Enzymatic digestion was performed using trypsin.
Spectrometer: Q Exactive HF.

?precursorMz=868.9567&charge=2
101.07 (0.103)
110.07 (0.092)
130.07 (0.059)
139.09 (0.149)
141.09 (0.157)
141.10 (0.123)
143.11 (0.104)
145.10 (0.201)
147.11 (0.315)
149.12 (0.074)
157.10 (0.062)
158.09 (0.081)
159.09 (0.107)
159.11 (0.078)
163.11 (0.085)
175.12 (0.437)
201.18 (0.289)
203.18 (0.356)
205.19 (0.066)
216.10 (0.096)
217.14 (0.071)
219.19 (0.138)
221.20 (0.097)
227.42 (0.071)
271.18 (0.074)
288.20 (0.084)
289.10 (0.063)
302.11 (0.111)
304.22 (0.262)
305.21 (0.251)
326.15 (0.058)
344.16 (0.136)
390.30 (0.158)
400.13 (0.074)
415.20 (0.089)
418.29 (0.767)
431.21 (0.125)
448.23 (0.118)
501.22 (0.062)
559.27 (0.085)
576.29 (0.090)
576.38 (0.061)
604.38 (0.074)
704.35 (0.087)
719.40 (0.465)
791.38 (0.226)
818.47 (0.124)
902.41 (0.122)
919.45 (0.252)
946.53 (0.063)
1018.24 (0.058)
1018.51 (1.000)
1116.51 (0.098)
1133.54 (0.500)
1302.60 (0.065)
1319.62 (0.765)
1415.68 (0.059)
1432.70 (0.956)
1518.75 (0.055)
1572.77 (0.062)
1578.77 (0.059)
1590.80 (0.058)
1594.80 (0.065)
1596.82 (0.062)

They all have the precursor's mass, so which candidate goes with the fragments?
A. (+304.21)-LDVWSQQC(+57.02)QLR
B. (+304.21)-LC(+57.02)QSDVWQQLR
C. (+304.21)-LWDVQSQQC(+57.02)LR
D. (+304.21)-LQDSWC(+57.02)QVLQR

(C)
In terms of matched b and y ions, the counts are 8 for A, 4 for B, 15 for C and 3 for D.

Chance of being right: 99%
Peak annotations:
y8 1018.51
b9-NH3 1432.70
b1 418.29
y10 1319.62
y9 1133.54
b3 719.40
y1 175.12
y7 919.45
y6 791.38
a1 390.30
int QSQ 344.16
y3-NH3 431.21
b4 818.47
y7-NH3 902.41
y3 448.23
int WD 302.11
W immonium 159.09
Q immonium 101.07
y9-NH3 1116.51
int QS 216.10
y4 576.29
y5 704.35
y4-NH3 559.27
y2 288.20
y1-NH3 158.09
y2-NH3 271.18
b2 604.38
y10-NH3 1302.60
int QC(+57.02) 289.10
b5 946.53
a2 576.38
int QSQ-H2O 326.15